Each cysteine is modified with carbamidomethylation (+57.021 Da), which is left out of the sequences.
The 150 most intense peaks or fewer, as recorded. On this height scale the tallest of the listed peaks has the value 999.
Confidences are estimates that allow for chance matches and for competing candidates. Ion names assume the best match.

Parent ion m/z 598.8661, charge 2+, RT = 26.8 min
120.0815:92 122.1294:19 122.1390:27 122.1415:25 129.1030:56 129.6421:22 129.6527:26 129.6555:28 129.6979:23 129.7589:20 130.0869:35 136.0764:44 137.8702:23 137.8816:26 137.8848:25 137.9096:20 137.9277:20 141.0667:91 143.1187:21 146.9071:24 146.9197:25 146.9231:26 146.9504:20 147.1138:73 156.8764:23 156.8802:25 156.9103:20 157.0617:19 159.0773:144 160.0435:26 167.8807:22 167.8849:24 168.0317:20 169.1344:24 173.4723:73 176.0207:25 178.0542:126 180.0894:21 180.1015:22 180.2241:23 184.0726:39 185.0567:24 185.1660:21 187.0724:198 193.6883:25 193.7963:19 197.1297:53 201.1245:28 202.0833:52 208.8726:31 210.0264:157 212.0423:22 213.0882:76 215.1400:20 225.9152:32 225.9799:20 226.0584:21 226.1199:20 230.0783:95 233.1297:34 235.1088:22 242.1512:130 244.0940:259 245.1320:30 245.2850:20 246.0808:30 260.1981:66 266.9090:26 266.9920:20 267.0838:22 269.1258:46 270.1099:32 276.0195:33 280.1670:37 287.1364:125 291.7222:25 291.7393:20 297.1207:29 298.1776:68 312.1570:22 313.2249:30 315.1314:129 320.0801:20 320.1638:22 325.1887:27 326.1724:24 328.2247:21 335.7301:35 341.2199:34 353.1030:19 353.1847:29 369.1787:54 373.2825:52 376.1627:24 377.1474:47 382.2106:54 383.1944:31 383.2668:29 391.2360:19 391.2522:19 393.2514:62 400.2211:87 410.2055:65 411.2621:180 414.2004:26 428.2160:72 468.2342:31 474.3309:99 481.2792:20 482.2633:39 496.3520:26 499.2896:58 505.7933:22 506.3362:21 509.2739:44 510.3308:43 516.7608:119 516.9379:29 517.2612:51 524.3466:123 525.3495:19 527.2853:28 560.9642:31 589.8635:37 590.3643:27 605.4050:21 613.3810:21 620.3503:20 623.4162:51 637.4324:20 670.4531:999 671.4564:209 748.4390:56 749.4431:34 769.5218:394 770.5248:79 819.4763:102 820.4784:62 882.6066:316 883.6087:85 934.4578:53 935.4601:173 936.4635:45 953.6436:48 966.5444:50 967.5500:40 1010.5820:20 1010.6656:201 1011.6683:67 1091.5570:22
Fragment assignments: 147.1138 = y1 +K, 260.1981 = y2 +I, 373.2825 = y3 +L, 474.3309 = y4 +T, 670.4531 = y6 +PV, 335.7301 = y6++, 769.5218 = y7 +V, 882.6066 = y8 +L, 953.6436 = y9 +A, 1010.6656 = y10 +G, 187.0724 = b2 +GE, 244.0940 = b3 +G, 315.1314 = b4 +A, 428.2160 = b5 +L, 527.2853 = b6 +V, 129.1030 = y1-H2O, 130.0869 = y1-NH3, 297.1207 = b4-H2O, 410.2055 = b5-H2O, 509.2739 = b6-H2O, 159.0773 = a2, 287.1364 = a4, 400.2211 = a5, 499.2896 = a6, 589.8635 = precursor-H2O++, 169.1344 = internal VP-CO, 197.1297 = internal VP, 201.1245 = internal VT, 215.1400 = internal TL, 242.1512 = internal GAL, 280.1670 = internal PVT-H2O, 298.1776 = internal PVT, 328.2247 = internal TLI, 341.2199 = internal GALV, 411.2621 = internal PVTL, 524.3466 = internal PVTLI, 525.3495 = internal PVTLI isotope, 590.3643 = precursor-H2O++ isotope, 671.4564 = y6 isotope, 770.5248 = y7 isotope, 883.6087 = y8 isotope, 1011.6683 = y10 isotope
Peptide: GEGALVPVTLIK
Match probability: 0.99
Modifications: none; Elemental formula: C55H97N13O16; Precursor mass error: +0.0 ppm; Matched intensity: 55%; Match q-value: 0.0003; Neutral mass: 1195.718 Da; Termini: one end was not made by the enzyme; Order taken from the database: G1-E2, P7-V8

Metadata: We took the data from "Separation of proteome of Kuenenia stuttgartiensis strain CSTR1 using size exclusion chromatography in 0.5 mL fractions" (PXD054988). Sample source (organism): Candidatus Kuenenia stuttgartensis. Experimental condition: run type: fraction series; strain: CSTR1; material: cell extract; extract: size exclusion fraction F4 (0.5 mL); fraction: F4. Proteins were cut into peptides with trypsin. MS instrument: Orbitrap Fusion | fragmentation: HCD.